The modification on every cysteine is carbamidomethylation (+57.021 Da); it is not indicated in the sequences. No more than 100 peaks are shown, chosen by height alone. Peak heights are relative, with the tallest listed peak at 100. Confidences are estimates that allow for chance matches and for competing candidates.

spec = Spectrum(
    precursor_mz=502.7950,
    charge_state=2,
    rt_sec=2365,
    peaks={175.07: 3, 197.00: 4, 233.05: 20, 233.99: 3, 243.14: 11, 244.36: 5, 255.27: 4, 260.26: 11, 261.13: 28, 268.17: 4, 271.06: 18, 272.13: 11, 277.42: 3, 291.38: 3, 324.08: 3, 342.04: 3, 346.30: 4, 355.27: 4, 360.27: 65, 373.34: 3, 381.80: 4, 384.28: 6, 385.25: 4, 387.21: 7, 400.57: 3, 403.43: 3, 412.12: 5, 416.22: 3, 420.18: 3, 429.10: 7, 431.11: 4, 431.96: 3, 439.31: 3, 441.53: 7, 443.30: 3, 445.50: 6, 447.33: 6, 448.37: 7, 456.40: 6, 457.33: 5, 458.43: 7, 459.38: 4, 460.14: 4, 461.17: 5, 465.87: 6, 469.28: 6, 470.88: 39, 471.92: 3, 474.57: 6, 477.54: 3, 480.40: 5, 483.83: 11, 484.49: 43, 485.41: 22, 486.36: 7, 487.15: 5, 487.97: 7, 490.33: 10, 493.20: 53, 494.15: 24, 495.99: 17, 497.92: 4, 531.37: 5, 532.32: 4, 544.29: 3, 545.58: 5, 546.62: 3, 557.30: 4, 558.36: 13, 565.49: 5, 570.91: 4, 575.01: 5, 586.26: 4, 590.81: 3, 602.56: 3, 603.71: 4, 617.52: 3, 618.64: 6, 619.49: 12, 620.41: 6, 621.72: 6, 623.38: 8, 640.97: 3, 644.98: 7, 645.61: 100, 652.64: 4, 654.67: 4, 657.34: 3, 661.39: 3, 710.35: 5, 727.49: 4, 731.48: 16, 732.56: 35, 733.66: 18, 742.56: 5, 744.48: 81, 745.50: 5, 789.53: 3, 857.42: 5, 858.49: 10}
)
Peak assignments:
a2 233.05
b2-H2O or y2-NH3 243.14
y2 260.26
b2 261.13
y3-H2O 355.27
b3 360.27
y3 373.34
b4 447.33
b6-H2O 557.30
y6 558.36
y7 645.61
y8 744.48
b9 858.49
What it could be:
* M(ox)LVSGAGLIK, high
Mods: oxidation on M1
Formula: C44H81N11O13S
Precursor mass error: +1.8 ppm
Bond coverage: 6 of 9
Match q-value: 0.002
Neutral mass: 1003.575 Da

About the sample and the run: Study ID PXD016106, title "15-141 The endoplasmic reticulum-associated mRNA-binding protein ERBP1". The sample under study is from Trypanosoma brucei. Tandem affinity purification of TAP-ERBP1 (IgG sepharose, TEV cleavage, calmodulin column, EGTA elution) from bloodstream-form T. brucei; co-purifying proteins analysed by LC-MS on an LTQ Orbitrap; label-free quantification. Sample conditions: material: bloodstream-form cells, affinity-purified protein complexes; extract: tandem affinity purification eluate. Proteolysis: trypsin. Fragment spectra were generated by CID and measured on LTQ Orbitrap. Fragment masses are of low resolution, good to about 0.5 m/z.